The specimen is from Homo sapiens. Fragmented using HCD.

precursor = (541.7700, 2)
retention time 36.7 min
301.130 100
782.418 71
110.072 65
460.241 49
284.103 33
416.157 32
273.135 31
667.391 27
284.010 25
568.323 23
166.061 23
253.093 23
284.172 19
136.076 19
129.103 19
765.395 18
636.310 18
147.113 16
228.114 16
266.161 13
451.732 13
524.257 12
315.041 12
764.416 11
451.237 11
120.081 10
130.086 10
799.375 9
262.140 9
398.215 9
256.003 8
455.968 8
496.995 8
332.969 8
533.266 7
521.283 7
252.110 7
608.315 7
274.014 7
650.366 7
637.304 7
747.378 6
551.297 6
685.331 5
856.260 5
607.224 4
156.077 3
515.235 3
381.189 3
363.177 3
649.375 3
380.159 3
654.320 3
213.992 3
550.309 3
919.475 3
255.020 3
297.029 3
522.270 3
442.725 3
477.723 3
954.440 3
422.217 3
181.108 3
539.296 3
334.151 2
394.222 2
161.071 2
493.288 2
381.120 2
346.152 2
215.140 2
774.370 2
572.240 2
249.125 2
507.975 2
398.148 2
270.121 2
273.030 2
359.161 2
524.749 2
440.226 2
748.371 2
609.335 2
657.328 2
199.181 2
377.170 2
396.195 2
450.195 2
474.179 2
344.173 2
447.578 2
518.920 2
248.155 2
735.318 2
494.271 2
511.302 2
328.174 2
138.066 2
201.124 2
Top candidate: YHDVGLNHK
Confidence: 90%
Modified residues: none
Calculated monoisotopic mass: 1081.5305 Da
Mass error: -4.7 ppm
Explained intensity: 63%
Cleavages seen: 8 of 8
Protein match: Protein NDRG4 (NDRG4, Q9ULP0)
Position in protein: 36-44
Order taken from the database: none
What each peak is:
110.072  imm. H
129.103  y_1-H2O
130.086  y_1-NH3
136.076  imm. Y
147.113  y_1
252.110  internal-NH
253.093  internal-HD
266.161  y_2-H2O
273.135  a_2
284.172  y_2
301.130  b_2
381.189  y_3-NH3
398.148  b_3-H2O
398.215  y_3
416.157  b_3
422.217  internal-GLNH
451.237  y_8-H2O^2
451.732  y_8-NH3^2
460.241  y_8^2
493.288  y_4-H2O
494.271  y_4-NH3
511.302  y_4
551.297  y_5-NH3
568.323  y_5
650.366  y_6-NH3
667.391  y_6
685.331  b_6
765.395  y_7-NH3
782.418  y_7
799.375  b_7
919.475  y_8